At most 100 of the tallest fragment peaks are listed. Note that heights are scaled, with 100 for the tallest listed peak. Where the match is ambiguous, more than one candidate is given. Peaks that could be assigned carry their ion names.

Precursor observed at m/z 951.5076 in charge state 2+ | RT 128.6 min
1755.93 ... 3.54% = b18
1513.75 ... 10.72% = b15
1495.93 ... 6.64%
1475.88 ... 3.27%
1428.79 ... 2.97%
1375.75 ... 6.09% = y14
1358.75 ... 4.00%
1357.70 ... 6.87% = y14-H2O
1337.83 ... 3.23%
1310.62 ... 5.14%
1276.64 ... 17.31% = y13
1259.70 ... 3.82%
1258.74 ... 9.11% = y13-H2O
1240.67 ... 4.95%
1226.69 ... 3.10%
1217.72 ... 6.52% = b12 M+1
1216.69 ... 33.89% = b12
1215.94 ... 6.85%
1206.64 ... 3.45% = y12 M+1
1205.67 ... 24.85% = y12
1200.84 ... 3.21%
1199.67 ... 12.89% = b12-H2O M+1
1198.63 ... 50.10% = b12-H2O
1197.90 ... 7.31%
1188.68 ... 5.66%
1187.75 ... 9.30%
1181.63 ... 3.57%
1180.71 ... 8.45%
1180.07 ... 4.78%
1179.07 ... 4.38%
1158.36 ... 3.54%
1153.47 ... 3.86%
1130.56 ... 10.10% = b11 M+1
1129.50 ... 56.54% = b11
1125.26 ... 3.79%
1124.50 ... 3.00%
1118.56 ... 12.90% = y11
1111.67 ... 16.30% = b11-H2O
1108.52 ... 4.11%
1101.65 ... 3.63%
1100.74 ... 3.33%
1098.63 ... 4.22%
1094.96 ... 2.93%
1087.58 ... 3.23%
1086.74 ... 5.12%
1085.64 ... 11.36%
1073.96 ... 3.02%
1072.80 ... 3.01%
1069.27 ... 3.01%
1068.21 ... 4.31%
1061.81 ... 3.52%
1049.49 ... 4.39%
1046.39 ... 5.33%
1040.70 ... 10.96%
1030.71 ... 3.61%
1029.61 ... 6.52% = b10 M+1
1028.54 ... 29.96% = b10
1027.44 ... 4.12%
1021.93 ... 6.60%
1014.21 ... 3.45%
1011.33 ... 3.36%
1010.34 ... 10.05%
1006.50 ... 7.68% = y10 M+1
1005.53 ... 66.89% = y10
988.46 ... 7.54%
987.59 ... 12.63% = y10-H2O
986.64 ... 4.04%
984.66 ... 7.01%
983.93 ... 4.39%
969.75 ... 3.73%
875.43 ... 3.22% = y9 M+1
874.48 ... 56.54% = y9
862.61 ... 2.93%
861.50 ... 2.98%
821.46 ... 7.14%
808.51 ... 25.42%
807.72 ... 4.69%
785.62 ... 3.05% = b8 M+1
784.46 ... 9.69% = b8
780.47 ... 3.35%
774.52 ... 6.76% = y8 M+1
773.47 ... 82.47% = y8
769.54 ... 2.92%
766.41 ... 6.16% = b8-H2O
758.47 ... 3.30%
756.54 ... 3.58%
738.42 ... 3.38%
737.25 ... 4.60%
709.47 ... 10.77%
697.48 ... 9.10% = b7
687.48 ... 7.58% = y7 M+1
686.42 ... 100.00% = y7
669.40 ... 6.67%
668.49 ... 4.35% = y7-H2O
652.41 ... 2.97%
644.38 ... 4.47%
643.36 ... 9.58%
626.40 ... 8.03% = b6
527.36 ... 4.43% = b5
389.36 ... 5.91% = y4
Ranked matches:
1) AVQDLVASLMTSPSINGAK | very high
Theoretical neutral mass: 1900.9928 Da; Error: +4.1 ppm; Share of listed intensity explained: 68%; Bonds covered: 10 of 18; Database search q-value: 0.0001; Protein: Penicillin-binding protein activator LpoB (B9G79_17215, A0A1Z3NCI4); Location: 51-69; Protein's organism: Bdellovibrio bacteriovorus

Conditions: Recorded for this sample: organism: Bdellovibrio bacteriovorus; material: cells; extract: sucrose gradient top fraction (soluble cytosolic proteins); method: LTQ Orbitrap Velos, CID, 120 min stepped gradient. Digest: trypsin. Fragmentation by CID. Fragment m/z values are accurate only to about 0.5.